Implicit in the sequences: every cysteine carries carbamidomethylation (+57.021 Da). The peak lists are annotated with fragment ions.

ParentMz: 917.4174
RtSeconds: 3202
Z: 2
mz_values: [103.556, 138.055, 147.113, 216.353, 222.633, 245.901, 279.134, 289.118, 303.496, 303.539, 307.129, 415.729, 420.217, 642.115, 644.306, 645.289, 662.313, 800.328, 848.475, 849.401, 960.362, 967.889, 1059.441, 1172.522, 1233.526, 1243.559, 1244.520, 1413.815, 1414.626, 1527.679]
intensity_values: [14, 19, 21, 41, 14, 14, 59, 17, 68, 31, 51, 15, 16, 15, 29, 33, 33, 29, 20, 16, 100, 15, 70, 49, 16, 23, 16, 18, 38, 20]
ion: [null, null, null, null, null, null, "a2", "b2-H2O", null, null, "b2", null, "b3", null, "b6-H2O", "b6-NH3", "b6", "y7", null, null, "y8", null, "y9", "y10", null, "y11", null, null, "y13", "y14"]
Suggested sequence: [Acetyl]-TYLGNALVCTCYGGSR (0.35)
Measured neutral mass: 1832.820 Da

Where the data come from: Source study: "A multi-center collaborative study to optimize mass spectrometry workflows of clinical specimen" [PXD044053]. The biological material was derived from Homo sapiens. The proteins were cleaved with trypsin. Dissociation method: HCD.